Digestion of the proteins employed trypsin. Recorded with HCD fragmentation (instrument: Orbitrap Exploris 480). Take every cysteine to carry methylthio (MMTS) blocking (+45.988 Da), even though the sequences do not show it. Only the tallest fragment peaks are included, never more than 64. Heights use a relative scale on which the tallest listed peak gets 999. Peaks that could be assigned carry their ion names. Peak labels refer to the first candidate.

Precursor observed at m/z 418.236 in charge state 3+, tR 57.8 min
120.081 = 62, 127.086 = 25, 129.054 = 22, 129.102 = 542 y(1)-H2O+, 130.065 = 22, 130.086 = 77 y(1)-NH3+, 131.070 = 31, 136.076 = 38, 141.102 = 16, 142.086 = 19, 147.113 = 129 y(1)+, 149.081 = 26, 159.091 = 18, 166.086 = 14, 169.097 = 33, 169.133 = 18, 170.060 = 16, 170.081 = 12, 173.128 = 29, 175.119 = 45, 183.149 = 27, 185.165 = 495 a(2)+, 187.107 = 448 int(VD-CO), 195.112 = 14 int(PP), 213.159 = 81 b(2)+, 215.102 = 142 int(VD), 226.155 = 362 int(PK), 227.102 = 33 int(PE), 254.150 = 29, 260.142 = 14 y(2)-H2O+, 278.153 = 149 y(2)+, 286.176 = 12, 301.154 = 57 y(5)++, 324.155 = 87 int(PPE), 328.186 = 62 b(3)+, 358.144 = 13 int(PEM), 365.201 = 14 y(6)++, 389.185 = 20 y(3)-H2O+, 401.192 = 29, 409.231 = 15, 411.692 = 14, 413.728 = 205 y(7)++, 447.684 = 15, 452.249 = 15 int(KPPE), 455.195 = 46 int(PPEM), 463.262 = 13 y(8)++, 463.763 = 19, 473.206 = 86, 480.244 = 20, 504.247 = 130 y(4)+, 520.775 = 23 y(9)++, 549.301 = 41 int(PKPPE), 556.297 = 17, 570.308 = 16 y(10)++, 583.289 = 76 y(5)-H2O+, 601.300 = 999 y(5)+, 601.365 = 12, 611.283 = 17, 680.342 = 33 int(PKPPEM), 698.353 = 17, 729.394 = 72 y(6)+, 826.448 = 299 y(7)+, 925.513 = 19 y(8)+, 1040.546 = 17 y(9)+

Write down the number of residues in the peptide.
Residue count: 11.

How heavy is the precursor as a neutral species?
From (m/z − 1.00728) × 3 we get 1251.686 Da.

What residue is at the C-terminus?
Lysine (K).

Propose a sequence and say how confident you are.
LVDVPKPPEMK (confidence 0.99)

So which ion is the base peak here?
Assignment for m/z 601.300: y(5)+, i.e. the last 5 residues (PPEMK), charge 1+.

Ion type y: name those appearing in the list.
y1, y2, y4, y5, y6, y7, y8, y9 and y10.